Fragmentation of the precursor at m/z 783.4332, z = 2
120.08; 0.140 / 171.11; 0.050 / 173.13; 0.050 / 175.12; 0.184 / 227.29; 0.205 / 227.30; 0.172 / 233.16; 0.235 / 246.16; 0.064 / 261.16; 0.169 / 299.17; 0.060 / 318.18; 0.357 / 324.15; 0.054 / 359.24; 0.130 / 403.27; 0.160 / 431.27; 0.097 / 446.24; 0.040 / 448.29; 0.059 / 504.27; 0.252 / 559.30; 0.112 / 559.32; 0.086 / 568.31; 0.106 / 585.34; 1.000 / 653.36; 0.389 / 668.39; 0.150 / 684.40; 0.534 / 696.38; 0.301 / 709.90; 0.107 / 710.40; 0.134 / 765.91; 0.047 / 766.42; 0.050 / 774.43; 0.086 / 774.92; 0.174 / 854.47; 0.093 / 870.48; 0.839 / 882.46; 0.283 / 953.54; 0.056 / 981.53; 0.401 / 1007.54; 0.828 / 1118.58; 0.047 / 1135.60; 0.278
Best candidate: FLGLQHWVPELAR
Probability correct: 99%
Intensity explained: 93%
Backbone bonds with an ion: 11 of 12
Cleavage: one end was not made by the enzyme
Residues whose order the peaks leave open: P9-E10
Fragment annotation: y1 175.12, y2 246.16, y3 359.24, y5 585.34, y6 684.40, y7 870.48, y8 1007.54, y8^2 504.27, y9 1135.60, y9^2 568.31, y11^2 653.36, y12^2 709.90, b2 261.16, b3 318.18, b4 431.27, b5 559.32, b6 696.38, b7 882.46, b8 981.53, y9-NH3 1118.58, y9-H2O^2 559.30, a2 233.16, a4 403.27, a6 668.39, a7 854.47, a8 953.54, p-H2O^2 774.43, p-NH3^2 774.92, internal LG 171.11, internal GLQ 299.17, internal HW 324.15, Imm-F 120.08, y12^2 M+1 710.40

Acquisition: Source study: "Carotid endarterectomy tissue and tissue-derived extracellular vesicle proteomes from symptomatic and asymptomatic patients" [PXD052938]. Species: Homo sapiens. Peptides were generated by digestion with trypsin. Acquisition: HCD on Orbitrap Exploris 480.